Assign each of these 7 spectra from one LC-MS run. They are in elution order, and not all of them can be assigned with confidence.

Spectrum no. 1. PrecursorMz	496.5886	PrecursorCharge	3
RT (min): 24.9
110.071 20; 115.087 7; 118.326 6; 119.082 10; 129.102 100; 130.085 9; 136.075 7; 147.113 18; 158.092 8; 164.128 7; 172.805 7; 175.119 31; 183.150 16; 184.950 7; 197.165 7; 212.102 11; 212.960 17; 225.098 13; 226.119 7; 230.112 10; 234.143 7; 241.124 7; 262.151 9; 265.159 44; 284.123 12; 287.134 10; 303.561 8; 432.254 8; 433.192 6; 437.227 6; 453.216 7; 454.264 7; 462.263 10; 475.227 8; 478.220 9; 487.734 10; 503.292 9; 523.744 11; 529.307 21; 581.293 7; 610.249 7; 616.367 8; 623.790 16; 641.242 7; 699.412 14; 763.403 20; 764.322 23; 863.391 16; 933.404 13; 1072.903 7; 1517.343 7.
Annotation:
175.119	y1
432.254	y3
529.307	y4
265.159	y4++
933.404	y7
523.744	y8++
623.790	y10++
158.092	y1-NH3
287.134	y2-NH3
Potential peptides:
1. KIAELC(pam)DDPKER: 99%

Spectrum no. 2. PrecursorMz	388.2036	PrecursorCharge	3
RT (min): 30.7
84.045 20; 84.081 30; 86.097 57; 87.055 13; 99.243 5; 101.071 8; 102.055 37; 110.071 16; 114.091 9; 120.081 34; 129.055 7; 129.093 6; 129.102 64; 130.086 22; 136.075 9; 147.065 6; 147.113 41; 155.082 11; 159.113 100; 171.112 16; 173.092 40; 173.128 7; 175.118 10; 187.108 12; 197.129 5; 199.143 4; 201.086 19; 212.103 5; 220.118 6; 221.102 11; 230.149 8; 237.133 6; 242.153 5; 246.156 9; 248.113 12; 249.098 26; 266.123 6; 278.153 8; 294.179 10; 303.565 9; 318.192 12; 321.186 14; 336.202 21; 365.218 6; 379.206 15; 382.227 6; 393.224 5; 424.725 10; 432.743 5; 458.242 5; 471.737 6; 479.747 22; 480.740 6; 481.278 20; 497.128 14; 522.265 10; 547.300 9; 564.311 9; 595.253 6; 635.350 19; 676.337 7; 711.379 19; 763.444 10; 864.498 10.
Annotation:
147.113	y1
294.179	y2
365.218	y3
564.311	y5
711.379	y6
424.725	y7++
187.108	b2
129.102	y1-H2O
130.086	y1-NH3
159.113	a2
84.045	Q-NH3 immonium
84.081	K-NH3 immonium
101.071	Q immonium
110.071	H immonium
120.081	F immonium
Potential peptides:
1. SVQHFAQAFK: 99%
Likely interfering peptide: AEPTKIEAFR [z=3] - y1 175.118, b2 201.086, y3 393.224, y4 522.265, y5 635.350, y6 763.444, y7 864.498

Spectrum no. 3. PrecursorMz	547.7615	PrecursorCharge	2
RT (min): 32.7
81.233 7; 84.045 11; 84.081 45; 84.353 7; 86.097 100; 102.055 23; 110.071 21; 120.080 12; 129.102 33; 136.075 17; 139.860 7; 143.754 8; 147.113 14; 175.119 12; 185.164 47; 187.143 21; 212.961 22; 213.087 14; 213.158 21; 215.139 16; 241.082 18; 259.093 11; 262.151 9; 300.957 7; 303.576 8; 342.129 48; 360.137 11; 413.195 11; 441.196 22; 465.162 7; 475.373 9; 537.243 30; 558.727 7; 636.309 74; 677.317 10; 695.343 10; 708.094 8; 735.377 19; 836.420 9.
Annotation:
175.119	y1
262.151	y2
537.243	y4
636.309	y5
735.377	y6
836.420	y7
259.093	b2
360.137	b3
241.082	b2-H2O
342.129	b3-H2O
441.196	b4-H2O
102.055	a1
84.045	E-H2O immonium
Potential peptides:
1. (ac)-SETVVC(pam)TSR: 99%

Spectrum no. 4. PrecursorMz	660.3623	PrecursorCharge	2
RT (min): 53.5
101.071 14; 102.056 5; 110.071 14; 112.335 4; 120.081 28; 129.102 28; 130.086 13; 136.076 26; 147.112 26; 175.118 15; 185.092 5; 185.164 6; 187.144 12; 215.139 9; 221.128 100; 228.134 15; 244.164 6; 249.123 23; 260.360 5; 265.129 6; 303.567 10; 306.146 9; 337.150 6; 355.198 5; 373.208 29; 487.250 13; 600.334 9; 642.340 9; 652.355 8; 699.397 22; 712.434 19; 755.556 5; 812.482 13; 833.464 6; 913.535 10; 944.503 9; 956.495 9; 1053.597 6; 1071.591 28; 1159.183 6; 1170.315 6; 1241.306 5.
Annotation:
147.112	y1
373.208	y3
487.250	y4
600.334	y5
699.397	y6
812.482	y7
913.535	y8
1071.591	y10
249.123	b2
306.146	b3
833.464	b8
129.102	y1-H2O
130.086	y1-NH3
355.198	y3-H2O
1053.597	y10-H2O
221.128	a2
187.144	internal TI-CO
215.139	internal TI
228.134	internal IN
102.056	E immonium
120.081	F immonium
Potential peptides:
1. TFGTTIVINPEK: 99%

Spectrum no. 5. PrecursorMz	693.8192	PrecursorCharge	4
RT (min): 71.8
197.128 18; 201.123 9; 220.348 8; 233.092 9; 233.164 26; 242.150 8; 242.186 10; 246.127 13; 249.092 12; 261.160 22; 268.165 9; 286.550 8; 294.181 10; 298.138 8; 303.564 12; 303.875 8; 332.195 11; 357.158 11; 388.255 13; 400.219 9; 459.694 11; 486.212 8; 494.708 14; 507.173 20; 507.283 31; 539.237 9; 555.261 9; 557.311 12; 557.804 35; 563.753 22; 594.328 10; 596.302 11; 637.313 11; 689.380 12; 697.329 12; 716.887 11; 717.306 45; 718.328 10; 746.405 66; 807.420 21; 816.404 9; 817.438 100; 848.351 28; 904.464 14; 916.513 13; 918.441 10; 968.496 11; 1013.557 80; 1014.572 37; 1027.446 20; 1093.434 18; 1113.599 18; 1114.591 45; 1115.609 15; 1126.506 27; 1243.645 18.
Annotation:
388.255	y4
689.380	y7
746.405	y8
817.438	y9
916.513	y10
1013.557	y11
507.283	y11++
1243.645	y13
249.092	b2
507.173	b4
717.306	b6
848.351	b7
1093.434	b9
242.186	y2-H2O
400.219	y9-H2O++
197.128	internal PV
201.123	internal VT
242.150	internal AGI
268.165	internal PVA
Potential peptides:
1. M(ox)TEEPLMC(pam)AYC(pam)VTEPVAGSDVAGIK: 98%

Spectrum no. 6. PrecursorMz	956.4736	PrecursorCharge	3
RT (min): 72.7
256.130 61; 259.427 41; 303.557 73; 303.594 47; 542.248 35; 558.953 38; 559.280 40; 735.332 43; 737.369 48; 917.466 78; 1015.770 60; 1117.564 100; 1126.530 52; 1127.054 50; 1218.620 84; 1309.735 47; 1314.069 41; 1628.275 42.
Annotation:
735.332	y8
1117.564	y12
559.280	y12++
1218.620	y13
917.466	b8
Potential peptides:
1. SRQDLFAVDTQMGTVTPLTAGGSGGSWK: 60%

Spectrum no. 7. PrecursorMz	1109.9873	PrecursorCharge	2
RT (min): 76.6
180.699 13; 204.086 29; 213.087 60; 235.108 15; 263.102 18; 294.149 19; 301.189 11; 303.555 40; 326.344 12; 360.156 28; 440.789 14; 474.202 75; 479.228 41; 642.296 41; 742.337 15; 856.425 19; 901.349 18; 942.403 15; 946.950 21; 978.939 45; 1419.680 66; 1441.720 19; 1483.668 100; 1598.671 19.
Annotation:
294.149	y2
479.228	y4
642.296	y5
856.425	y7
1483.668	y13
742.337	y13++
978.939	y17++
263.102	b2
360.156	b3
301.189	y3-CH4SO
1419.680	y13-CH4SO
235.108	a2
213.087	internal PD
474.202	internal PDFN
Potential peptides:
1. DFPDFNPSQDAETLYNAM(ox)K: 90%

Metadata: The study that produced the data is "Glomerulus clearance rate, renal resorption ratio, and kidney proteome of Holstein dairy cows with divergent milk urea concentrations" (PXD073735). Source species: Bos taurus. Conditions of this sample: strain: German Holstein; material: kidney cortex and medulla; medium: total mixed ration, 15% crude protein. Peptides were generated by digestion with trypsin. Measured on Q Exactive HF.